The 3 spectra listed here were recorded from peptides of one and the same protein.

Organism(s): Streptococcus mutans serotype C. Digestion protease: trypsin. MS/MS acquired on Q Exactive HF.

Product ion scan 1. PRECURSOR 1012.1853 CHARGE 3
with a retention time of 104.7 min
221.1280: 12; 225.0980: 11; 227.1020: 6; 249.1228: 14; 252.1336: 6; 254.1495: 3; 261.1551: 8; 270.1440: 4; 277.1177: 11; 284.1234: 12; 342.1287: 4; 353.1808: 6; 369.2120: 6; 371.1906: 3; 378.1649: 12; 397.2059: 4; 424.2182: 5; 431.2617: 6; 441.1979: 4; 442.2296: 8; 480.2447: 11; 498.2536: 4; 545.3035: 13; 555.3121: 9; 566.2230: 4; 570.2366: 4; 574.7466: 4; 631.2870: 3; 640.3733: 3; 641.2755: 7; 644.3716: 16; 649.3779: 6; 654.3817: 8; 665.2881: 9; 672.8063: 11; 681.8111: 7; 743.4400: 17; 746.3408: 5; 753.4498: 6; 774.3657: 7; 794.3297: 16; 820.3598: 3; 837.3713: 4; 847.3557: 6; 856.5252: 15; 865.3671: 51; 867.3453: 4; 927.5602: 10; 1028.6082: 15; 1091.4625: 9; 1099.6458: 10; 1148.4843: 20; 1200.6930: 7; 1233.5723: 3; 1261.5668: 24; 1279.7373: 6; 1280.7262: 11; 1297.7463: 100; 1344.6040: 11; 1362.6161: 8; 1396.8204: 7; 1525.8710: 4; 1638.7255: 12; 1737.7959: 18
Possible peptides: {"SHPDEVEAPEGITFEVPTATAIVVNGINK": "secure, 99%"}
Interpreted peaks:
221.1280,int(TF-CO)
225.0980,b2
227.1020,int(PE)
249.1228,int(TF)
252.1336,int(PTA-H2O)
261.1551,y2
270.1440,int(PTA)
277.1177,int(FE)
284.1234,int(PEG)
342.1287,int(PDE)
369.2120,int(VPTA)
371.1906,int(PTAT)
378.1649,int(TFE)
397.2059,int(VEAP)
431.2617,y4
441.1979,int(PDEV)
442.2296,int(PTATA)
498.2536,int(PEGIT)
545.3035,y5
555.3121,int(PTATAI)
566.2230,b5
570.2366,int(PDEVE)
574.7466,b11 2+
631.2870,b12 2+
640.3733,y13-H2O 2+
641.2755,int(PDEVEA)
644.3716,y6
649.3779,y13 2+
665.2881,b6
672.8063,b13-H2O 2+
681.8111,b13 2+
743.4400,y7
746.3408,b14-H2O 2+
794.3297,b7
837.3713,a8
847.3557,b8-H2O
856.5252,y8
865.3671,b8
927.5602,y9
1028.6082,y10
1091.4625,b10
1099.6458,y11
1148.4843,b11
1200.6930,y12
1233.5723,a12
1261.5668,b12
1279.7373,y13-H2O
1280.7262,y13-NH3
1297.7463,y13
1344.6040,b13-H2O
1362.6161,b13
1396.8204,y14
1638.7255,b15
1737.7959,b16

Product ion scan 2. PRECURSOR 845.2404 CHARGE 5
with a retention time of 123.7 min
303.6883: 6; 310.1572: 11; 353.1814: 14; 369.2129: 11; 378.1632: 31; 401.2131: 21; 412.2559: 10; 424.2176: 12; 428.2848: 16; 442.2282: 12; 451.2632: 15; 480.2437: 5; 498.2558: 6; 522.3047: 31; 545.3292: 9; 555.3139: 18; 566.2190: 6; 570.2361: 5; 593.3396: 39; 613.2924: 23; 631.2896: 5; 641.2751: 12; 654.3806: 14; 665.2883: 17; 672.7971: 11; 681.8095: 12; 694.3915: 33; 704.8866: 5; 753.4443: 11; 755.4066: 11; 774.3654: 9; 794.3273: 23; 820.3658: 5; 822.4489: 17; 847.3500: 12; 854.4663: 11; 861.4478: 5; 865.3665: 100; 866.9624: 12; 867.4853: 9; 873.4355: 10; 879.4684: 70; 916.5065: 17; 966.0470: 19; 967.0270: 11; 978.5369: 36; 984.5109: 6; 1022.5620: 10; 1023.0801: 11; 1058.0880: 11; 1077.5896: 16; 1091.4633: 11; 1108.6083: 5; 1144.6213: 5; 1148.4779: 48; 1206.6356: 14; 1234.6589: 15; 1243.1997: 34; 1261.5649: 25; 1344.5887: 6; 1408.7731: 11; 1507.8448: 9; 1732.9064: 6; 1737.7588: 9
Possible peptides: {"SHPDEVEAPEGITFEVPTATAIVVNGINKEVVGQTAAYIR": "secure, 99%"}
Interpreted peaks:
369.2129,int(VPTA)
378.1632,int(TFE)
442.2282,int(PTATA)
451.2632,y3
498.2558,int(PEGIT)
522.3047,y4
555.3139,int(PTATAI)
566.2190,b5
570.2361,int(PDEVE)
593.3396,y5
631.2896,b12 2+
641.2751,int(PDEVEA)
665.2883,b6
672.7971,b13-H2O 2+
681.8095,b13 2+
694.3915,y6
794.3273,b7
822.4489,y7
847.3500,b8-H2O
861.4478,y8-H2O
865.3665,b8
866.9624,y16 2+
879.4684,y8
916.5065,y17 2+
966.0470,y18 2+
978.5369,y9
1022.5620,y19 2+
1058.0880,y20 2+
1077.5896,y10
1091.4633,b10
1108.6083,y21 2+
1148.4779,b11
1206.6356,y11
1234.6589,y24-NH3 2+
1243.1997,y24 2+
1261.5649,b12
1344.5887,b13-H2O
1732.9064,y16

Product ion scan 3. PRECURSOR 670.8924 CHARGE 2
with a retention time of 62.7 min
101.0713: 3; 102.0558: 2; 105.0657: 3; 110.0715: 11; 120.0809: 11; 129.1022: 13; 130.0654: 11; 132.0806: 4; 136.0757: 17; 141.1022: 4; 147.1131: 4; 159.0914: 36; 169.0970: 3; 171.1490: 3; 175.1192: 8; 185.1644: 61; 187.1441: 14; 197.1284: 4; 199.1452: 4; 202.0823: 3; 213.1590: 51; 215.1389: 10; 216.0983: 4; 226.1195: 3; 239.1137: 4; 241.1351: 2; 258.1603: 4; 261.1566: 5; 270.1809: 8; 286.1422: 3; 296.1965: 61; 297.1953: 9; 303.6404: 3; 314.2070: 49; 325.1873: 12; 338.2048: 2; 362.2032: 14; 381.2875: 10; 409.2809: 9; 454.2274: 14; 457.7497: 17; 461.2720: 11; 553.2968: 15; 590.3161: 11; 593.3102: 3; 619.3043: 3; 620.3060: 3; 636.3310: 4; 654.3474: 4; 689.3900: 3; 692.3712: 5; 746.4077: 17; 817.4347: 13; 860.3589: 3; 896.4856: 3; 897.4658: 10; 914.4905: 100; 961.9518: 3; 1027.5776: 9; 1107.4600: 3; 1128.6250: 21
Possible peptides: {"VITLPAGVEVTNK": "secure, 99%"}
Interpreted peaks:
102.0558,immonium E
129.1022,y1-H2O
141.1022,int(PA-CO)
147.1131,y1
169.0970,int(PA)
185.1644,a2
187.1441,int(IT-CO)
197.1284,int(IT-H2O)
213.1590,b2
215.1389,int(IT)
216.0983,int(TN)
226.1195,int(PAG)
261.1566,y2
286.1422,int(GVE)
296.1965,b3-H2O
314.2070,b3
325.1873,int(PAGV)
362.2032,y3
409.2809,b4-H2O
454.2274,int(PAGVE)
457.7497,y9 2+
461.2720,y4
553.2968,int(PAGVEV)
590.3161,y5
689.3900,y6
746.4077,y7
817.4347,y8
896.4856,y9-H2O
897.4658,y9-NH3
914.4905,y9
1027.5776,y10
1128.6250,y11

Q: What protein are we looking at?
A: Large ribosomal subunit protein uL6 (rplF, Q8DS28).

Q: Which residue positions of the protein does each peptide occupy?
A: VITLPAGVEVTNK (8-20), SHPDEVEAPEGITFEVPTATAIVVNGINK (110-138), SHPDEVEAPEGITFEVPTATAIVVNGINKEVVGQTAAYIR (110-149).

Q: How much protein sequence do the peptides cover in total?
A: Of the 178 residues in the protein, the peptides cover 53, or 30%.